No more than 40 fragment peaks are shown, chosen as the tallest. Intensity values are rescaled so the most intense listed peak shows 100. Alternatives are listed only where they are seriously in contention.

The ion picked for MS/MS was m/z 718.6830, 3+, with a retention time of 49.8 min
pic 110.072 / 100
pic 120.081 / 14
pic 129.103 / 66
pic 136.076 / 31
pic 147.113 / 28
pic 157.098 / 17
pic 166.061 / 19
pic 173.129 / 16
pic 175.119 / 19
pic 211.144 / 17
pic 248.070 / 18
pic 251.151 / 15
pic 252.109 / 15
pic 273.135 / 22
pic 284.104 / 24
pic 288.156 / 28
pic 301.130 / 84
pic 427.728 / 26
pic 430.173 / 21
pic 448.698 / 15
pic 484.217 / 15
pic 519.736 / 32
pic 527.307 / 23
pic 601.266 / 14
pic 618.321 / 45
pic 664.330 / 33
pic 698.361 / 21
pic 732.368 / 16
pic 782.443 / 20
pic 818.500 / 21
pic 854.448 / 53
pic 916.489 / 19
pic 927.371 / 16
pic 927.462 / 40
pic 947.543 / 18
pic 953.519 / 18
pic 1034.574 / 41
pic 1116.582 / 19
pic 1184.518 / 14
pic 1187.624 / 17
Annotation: 110.07: imm H; 301.13: b2+; 854.45: y7+; 618.32: y5+; 927.46: y16++; 664.33: y17+++; 519.74: b9++; 136.08: imm Y; 427.73: y7++; 273.14: a2+; 430.17: b3+; 698.36: y12++; 175.12: y1+; 1116.58: y9+; 953.52: y8+; 1187.62: y10+; 484.22: b8++; 448.70: b7++; 251.15: internal IH; 601.27: b10++
Best hit: YHEESIHAAYVHVIENSR
Probability: 0.99
Modified residues: none; Formula: C95H140N28O30; Mass error: -0.9 ppm; Matched intensity: 59%; Cleavages seen: 11 of 17; Species: Homo sapiens; Residues the ladder does not order: E4-I6, H12-V13, I14-S17

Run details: Sample organism: Homo sapiens. Experimental condition: material: bladder tissue; method: LC-MS/MS, Q Exactive HF. The protease here was trypsin. Precursor fragmentation: HCD.